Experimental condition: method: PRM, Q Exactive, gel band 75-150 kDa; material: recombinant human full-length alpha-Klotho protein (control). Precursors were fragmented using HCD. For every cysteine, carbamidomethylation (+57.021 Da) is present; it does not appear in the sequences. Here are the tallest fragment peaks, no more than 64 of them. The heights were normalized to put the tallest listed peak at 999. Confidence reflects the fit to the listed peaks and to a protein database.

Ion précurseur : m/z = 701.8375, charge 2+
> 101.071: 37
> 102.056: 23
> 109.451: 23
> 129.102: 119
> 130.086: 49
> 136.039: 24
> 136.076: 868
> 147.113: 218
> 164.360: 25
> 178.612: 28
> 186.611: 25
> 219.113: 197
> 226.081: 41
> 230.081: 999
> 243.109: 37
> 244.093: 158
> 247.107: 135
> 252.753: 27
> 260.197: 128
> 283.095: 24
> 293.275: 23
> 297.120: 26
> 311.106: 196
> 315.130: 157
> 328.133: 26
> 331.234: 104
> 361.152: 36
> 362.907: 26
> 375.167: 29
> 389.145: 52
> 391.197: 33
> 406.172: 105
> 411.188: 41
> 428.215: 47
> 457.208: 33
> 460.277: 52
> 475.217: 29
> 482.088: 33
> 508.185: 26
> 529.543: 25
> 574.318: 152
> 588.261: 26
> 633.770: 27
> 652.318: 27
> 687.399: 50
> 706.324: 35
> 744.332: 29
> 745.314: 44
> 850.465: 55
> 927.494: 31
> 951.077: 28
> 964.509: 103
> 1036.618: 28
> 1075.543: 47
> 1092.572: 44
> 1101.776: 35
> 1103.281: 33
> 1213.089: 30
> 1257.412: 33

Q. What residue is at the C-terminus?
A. Lysine, written K.

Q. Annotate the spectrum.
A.
m/z 147.11: y1
m/z 260.20: y2
m/z 331.23: y3
m/z 460.28: y4
m/z 574.32: y5
m/z 687.40: y6
m/z 850.47: y7
m/z 964.51: y8
m/z 1092.57: y9
m/z 311.11: b2
m/z 129.10: y1-H2O
m/z 130.09: y1-NH3
m/z 1075.54: y9-NH3
m/z 247.11: b2-CH4SO
m/z 375.17: b3-CH4SO
m/z 226.08: int(NE-H2O)
m/z 243.11: int(QN)
m/z 244.09: int(NE)
m/z 297.12: int(NEA-H2O)
m/z 315.13: int(NEA)
m/z 391.20: int(NYI)
m/z 406.17: int(QNY)
m/z 428.22: int(INEA)
m/z 101.07: imm. Q
m/z 102.06: imm. E
m/z 136.08: imm. Y

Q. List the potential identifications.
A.
1. YM[Oxidation]QNYINEALK | firm

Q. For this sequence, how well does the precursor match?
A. Calc. m/z 701.8372, error +0.4 ppm.

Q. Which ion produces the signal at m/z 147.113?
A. m/z 147.113 = y1; the last residue (K), charge 1+.